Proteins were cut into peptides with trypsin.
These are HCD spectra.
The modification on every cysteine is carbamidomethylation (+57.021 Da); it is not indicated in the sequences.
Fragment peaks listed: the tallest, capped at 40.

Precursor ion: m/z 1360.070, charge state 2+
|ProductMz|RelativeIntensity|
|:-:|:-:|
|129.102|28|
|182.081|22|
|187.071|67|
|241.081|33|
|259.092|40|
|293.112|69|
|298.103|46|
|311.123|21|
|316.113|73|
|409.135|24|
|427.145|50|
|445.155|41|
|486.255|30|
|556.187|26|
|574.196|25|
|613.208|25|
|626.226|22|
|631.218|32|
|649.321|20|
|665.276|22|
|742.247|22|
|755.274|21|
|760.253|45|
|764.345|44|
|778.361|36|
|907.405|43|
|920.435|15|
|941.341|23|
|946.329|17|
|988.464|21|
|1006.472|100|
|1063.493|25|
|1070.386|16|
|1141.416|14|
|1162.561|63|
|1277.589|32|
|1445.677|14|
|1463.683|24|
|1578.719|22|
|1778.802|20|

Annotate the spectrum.
y1 (182.081) | y2 (311.123) | y5 (626.226) | y6 (755.274) | y8 (941.341) | y9 (1070.386) | y10 (1141.416) | b4 (486.255) | b5 (649.321) | b6 (778.361) | b7 (907.405) | b8 (1006.472) | b9 (1063.493) | b10 (1162.561) | b11 (1277.589) | b13 (1463.683) | b14 (1578.719) | b16 (1778.802) | y2-18 (293.112) | b8-18 (988.464) | b13-18 (1445.677) | int(DA) (187.071) | int(EE-18) (241.081) | int(EE) (259.092) | int(DAE-18) (298.103) | int(DAE) (316.113) | int(EGEE) (445.155)

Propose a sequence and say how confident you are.
1. LEKDYEEVGVDSVDAEGEEEGEEY: very high, 99%

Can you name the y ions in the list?
y1, y2, y5, y6, y8, y9 and y10.

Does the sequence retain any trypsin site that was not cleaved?
missed=1; after K3.

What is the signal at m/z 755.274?
m/z: 755.274 | Ion: y6 | Description: the last 6 residues (EEGEEY), charge 1+